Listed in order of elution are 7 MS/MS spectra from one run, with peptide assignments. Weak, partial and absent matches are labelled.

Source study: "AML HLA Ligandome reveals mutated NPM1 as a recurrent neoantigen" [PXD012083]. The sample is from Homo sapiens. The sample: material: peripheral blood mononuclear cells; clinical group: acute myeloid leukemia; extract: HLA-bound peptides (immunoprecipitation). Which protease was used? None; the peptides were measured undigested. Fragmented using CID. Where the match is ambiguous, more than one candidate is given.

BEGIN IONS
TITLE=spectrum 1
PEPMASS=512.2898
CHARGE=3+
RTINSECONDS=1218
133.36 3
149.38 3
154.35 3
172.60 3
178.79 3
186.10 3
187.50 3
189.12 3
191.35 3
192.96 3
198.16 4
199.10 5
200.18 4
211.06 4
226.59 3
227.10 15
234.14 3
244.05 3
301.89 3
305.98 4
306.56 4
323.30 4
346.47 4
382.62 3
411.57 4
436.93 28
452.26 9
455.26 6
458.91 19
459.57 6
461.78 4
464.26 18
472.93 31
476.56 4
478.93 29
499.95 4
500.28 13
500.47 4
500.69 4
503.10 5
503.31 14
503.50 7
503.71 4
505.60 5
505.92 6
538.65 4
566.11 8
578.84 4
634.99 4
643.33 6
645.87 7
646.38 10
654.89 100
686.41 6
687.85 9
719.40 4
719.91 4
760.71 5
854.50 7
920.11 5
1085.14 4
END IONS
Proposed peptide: no reliable match

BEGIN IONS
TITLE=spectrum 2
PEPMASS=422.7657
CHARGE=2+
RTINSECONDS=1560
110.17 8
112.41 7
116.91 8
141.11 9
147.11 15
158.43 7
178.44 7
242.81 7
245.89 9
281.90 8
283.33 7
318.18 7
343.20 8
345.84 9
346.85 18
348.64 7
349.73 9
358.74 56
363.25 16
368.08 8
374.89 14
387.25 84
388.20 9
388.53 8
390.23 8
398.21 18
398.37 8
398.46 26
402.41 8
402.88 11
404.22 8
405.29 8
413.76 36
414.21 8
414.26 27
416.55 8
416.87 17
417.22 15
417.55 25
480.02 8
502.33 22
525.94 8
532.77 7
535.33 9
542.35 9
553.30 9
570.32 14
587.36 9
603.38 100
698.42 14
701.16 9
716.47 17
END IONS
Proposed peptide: AGITNLKK, probability 45%; or GALKAEKK, probability 25%; or QLTLNKK, probability 20%
Another sequence also explains some of the peaks.
Peak labels under the best match:
y1 147.11
b4 343.20
y6-18^2 349.73
y6^2 358.74
y7^2 387.25
parent-18^2 413.76
parent-17^2 414.26
y4 502.33
b6 570.32
y5 603.38
b7 698.42
y6 716.47

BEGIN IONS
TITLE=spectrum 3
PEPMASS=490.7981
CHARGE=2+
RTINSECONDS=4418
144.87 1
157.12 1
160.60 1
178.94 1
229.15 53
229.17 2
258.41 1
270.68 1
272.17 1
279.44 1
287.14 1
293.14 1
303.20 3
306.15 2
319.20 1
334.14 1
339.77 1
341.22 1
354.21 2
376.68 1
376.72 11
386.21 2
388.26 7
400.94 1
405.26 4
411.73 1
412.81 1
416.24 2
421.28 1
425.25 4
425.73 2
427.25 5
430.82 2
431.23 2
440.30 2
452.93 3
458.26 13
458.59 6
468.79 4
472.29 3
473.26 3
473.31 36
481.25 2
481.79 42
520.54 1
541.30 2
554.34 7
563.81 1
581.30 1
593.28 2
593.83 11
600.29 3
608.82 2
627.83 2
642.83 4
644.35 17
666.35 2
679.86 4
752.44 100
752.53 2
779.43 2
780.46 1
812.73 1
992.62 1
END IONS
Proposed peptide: RAVLNPTPI, probability 70%
Peak labels:
y2 229.15
b7^2 376.72
b8-18^2 416.24
b8^2 425.25
y4 427.25
b4 440.30
parent-18^2 481.79
y5 541.30
b5 554.34
b7 752.44

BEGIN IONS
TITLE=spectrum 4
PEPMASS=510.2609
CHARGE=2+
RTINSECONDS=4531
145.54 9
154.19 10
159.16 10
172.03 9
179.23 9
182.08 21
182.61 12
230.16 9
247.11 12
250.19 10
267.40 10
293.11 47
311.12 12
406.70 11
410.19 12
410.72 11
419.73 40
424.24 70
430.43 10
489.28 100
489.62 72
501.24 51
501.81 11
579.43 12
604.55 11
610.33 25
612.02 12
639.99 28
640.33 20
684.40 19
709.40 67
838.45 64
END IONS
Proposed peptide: GDPRAIVEY, probability 85%
Protein: Serrate RNA effector molecule homolog (SRRT, Q9BXP5); Position in protein: 856-864; Organism: Homo sapiens
Peak labels:
y2-18 293.11
y2 311.12
y3 410.19
b8-18^2 410.72
b8^2 419.73
y7^2 424.24
b6 610.33
b7 709.40
b8 838.45

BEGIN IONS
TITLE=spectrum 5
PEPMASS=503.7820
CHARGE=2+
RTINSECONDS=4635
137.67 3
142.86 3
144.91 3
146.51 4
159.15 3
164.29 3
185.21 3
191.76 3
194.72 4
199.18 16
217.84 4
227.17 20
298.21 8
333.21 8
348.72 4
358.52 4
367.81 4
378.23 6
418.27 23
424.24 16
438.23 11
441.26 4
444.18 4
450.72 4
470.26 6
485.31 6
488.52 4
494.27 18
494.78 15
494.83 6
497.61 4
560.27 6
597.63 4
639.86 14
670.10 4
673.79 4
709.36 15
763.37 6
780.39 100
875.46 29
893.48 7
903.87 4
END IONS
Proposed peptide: ILAGDKNYI, probability 90%
Peak labels:
b2 227.17
b3 298.21
b8^2 438.23
b5 470.26
parent-18^2 494.78
y6 709.36
y7-17 763.37
y7 780.39
b8 875.46
y8 893.48

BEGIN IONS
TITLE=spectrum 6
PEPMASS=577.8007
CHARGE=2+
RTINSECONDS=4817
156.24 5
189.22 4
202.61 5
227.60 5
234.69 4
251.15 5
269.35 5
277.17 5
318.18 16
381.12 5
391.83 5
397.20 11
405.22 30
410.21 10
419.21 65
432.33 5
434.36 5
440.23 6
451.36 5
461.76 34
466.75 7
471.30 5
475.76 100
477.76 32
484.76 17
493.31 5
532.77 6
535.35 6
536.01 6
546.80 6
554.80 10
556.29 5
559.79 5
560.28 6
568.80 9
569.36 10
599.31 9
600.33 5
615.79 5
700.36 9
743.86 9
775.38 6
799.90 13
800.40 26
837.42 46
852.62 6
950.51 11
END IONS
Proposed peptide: AEIRETHLW, probability 80%
Peak labels:
y2 318.18
b7-18^2 410.21
b7^2 419.21
b8-18^2 466.75
b8^2 475.76
y7^2 477.76
y4 556.29
parent-18^2 568.80
b5 599.31
b6 700.36
b7 837.42
b8 950.51

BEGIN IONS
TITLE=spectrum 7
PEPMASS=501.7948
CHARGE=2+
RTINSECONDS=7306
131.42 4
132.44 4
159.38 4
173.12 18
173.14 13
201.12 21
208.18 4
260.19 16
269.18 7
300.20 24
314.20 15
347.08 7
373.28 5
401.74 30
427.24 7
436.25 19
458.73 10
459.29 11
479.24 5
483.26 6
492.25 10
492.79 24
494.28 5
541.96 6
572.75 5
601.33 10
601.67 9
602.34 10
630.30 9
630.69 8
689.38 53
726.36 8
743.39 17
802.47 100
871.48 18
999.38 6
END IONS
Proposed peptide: SLLSNDLKL, probability 95%
Peak labels:
b2 201.12
y2 260.19
b3 314.20
y3 373.28
y7^2 401.74
b8-18^2 427.24
b8^2 436.25
parent-18^2 492.79
y5 602.34
b6 630.30
y6 689.38
b7-17 726.36
b7 743.39
y7 802.47
b8 871.48